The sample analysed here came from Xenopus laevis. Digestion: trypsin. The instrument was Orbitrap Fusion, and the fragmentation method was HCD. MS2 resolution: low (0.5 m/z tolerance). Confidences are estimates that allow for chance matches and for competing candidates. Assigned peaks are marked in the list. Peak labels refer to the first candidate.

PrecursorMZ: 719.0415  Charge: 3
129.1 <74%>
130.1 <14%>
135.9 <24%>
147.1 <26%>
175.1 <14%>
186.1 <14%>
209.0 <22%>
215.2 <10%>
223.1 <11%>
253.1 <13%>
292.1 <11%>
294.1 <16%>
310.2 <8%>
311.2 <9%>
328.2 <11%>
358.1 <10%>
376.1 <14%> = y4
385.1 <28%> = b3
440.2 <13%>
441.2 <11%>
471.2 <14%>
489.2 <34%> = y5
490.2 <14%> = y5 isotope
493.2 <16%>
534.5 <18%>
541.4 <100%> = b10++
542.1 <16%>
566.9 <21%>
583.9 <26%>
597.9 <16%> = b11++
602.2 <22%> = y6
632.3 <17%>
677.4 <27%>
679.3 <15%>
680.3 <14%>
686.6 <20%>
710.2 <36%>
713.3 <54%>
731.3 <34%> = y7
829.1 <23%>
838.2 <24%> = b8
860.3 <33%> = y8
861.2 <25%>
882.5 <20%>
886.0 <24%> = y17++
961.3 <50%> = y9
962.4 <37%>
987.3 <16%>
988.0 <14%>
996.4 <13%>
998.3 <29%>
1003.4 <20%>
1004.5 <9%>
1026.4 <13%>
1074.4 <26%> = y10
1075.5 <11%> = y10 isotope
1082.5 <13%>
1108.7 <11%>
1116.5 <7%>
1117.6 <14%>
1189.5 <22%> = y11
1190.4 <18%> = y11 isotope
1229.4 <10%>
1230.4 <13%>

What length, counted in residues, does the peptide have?
20 amino acid residues.

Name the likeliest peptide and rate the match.
IRDPNQGGKDITEEILSGGR (99%)

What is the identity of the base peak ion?
The ion b10++ gives the peak at m/z 541.4; it corresponds to the first 10 residues (IRDPNQGGKD), charge 2+.